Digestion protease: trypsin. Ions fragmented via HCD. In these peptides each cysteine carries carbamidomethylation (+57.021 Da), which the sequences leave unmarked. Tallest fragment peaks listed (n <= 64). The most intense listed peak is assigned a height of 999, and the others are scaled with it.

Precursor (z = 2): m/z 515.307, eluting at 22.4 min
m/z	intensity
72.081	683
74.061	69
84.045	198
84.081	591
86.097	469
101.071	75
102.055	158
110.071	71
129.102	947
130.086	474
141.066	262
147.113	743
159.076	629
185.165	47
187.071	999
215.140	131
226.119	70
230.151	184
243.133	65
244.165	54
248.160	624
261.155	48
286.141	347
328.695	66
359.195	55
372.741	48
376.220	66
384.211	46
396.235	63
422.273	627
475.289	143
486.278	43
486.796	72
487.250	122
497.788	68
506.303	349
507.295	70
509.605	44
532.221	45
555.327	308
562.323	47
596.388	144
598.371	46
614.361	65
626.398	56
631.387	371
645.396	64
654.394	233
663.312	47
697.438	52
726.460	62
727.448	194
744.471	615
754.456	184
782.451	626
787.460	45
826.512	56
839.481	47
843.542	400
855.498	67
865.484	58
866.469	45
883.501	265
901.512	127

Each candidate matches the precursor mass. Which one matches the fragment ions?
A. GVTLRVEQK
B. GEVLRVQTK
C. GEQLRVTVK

Option B: GEVLRVQTK.

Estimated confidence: near certain
Assignments: 72.081 = immonium V | 74.061 = immonium T | 84.045 = immonium E-H2O | 84.081 = immonium K-NH3 | 86.097 = immonium L/I | 101.071 = immonium Q | 102.055 = immonium E | 129.102 = y_1-H2O | 130.086 = y_1-NH3 | 147.113 = y_1 | 159.076 = a_2 | 187.071 = b_2 | 230.151 = y_2-H2O | 248.160 = y_2 | 286.141 = b_3 | 359.195 = y_3-NH3 | 372.741 = y_6²⁺ | 376.220 = y_3 | 422.273 = y_7²⁺ | 475.289 = y_4 | 486.796 = y_8²⁺ | 506.303 = parent-H2O²⁺ | 555.327 = b_5 | 614.361 = y_5-NH3 | 626.398 = a_6 | 631.387 = y_5 | 654.394 = b_6 | 726.460 = y_6-H2O | 727.448 = y_6-NH3 | 744.471 = y_6 | 754.456 = a_7 | 782.451 = b_7 | 826.512 = y_7-NH3 | 843.542 = y_7 | 865.484 = b_8-H2O | 866.469 = b_8-NH3 | 883.501 = b_8